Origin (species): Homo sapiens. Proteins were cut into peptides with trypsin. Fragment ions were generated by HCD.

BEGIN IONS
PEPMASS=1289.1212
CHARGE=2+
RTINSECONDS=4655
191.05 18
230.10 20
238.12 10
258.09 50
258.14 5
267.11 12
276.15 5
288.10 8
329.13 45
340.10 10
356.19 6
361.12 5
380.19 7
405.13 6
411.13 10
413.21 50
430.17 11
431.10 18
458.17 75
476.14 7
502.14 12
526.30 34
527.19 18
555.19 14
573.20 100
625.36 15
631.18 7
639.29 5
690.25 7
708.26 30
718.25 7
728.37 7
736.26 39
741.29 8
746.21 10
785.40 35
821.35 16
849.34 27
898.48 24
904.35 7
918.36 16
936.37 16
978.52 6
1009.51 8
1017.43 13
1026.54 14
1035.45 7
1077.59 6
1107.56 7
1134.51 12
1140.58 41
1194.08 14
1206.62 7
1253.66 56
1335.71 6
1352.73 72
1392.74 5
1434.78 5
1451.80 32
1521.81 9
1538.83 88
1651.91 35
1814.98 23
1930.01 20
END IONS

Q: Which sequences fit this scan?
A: [Carbamyl]-M[Oxidation]PC[Carbamidomethyl]AEDYLSVVLNQLC[Carbamidomethyl]VLHEK
Conf.: 99%

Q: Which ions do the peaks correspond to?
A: 191.05 b1 | 230.10 int. PC[Carbamidomethyl]-CO | 258.09 int. PC[Carbamidomethyl] | 258.14 y2-H2O | 267.11 int. HE | 276.15 y2 | 288.10 b2 | 329.13 int. PC[Carbamidomethyl]A | 356.19 int. LNQ | 361.12 int. C[Carbamidomethyl]AE | 380.19 int. LHE | 413.21 y3 | 458.17 int. PC[Carbamidomethyl]AE | 476.14 int. C[Carbamidomethyl]AED | 526.30 y4 | 573.20 int. PC[Carbamidomethyl]AED | 625.36 y5 | 736.26 int. PC[Carbamidomethyl]AEDY | 785.40 y6 | 898.48 y7 | 1009.51 y8-NH3 | 1026.54 y8 | 1140.58 y9 | 1194.08 y20(2+) | 1253.66 y10 | 1335.71 y11-NH3 | 1352.73 y11 | 1434.78 y12-NH3 | 1451.80 y12 | 1521.81 y13-NH3 | 1538.83 y13 | 1651.91 y14 | 1814.98 y15 | 1930.01 y16